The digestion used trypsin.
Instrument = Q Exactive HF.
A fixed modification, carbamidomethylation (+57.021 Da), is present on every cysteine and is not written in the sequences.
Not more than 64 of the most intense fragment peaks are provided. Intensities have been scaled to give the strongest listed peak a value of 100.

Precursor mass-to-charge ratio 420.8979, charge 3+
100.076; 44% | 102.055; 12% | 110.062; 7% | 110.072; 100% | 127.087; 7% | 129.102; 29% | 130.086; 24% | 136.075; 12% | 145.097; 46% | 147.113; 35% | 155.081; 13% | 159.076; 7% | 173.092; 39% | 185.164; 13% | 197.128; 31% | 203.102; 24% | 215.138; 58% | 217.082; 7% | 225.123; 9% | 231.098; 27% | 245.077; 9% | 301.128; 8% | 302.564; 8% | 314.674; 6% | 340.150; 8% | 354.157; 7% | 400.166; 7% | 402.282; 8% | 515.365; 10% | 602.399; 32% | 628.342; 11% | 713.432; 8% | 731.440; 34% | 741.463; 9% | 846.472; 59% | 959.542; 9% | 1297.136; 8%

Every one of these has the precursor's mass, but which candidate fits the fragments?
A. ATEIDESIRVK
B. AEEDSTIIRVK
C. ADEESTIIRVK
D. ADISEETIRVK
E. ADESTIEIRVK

A, peptide ATEIDESIRVK. Totals of matched b and y ions: 8 for A, 3 for B, 3 for C, 3 for D and 3 for E.

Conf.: 0.99
Marked peaks:
102.06  Imm-E
129.10  y(1)-H2O
130.09  y(1)-NH3
145.10  a(2)
147.11  y(1)
155.08  b(2)-H2O
173.09  b(2)
203.10  int(TE-CO)
217.08  int(ES)
231.10  int(TE)
245.08  int(DE)
402.28  y(3)
515.37  y(4)
602.40  y(5)
713.43  y(6)-H2O
731.44  y(6)
846.47  y(7)
959.54  y(8)